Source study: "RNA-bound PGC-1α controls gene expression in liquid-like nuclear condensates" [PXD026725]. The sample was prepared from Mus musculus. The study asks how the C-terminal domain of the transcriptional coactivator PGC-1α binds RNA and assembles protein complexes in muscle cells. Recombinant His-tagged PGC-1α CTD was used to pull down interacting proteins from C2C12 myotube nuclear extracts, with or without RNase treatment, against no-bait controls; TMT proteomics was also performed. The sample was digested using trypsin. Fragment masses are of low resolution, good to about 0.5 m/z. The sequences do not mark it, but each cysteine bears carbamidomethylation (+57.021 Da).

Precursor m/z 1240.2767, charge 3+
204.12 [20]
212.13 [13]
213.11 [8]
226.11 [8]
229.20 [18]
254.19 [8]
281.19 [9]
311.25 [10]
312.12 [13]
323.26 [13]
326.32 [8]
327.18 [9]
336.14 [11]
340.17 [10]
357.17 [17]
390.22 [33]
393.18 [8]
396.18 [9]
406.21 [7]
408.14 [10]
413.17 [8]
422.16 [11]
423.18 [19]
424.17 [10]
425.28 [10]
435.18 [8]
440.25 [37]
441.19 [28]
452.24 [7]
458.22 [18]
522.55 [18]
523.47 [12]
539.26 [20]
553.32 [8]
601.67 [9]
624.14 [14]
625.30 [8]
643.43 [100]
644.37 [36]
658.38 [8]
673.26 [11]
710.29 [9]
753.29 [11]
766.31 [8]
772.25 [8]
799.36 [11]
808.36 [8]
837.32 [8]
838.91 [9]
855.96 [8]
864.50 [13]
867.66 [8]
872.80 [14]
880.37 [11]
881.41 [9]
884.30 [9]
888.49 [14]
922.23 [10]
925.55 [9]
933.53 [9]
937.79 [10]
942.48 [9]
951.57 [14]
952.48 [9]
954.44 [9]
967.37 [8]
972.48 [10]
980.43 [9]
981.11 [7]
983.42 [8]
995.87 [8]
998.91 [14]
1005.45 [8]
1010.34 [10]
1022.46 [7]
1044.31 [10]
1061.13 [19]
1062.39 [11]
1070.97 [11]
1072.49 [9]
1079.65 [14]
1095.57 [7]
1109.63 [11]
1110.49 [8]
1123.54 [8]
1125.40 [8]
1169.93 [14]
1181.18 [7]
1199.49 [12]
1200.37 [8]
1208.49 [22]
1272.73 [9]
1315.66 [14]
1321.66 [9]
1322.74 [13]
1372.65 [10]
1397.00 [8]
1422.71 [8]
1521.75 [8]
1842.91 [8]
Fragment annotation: 204.12 -> y2, 390.22 -> y4, 643.43 -> y7, 1315.66 -> y14, 658.38 -> y14^2, 1372.65 -> y15, 1397.00 -> y29^2, 229.20 -> b2, 357.17 -> b3, 458.22 -> b4, 799.36 -> b7, 212.13 -> b2-NH3, 340.17 -> b3-NH3, 440.25 -> b4-H2O, 539.26 -> b5-H2O, 1109.63 -> b10-H2O, 644.37 -> y7+i, 1110.49 -> b10-H2O+i
Likeliest peptide: NNQTVLEQSIEATNHVVPITASGPGSSDNDPGVSVGK
Chance of being right: 90%
Calculated mass: 3717.8082 Da | Precursor mass error: +0.0 ppm | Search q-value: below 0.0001 | Protein: Zinc fingers and homeoboxes protein 2 (Zhx2, Q8C0C0) | Protein's organism: Mus musculus | Order taken from the database: V5-E7, S9-S22, P24-D30, P31-V33, S34-V35, G36-K37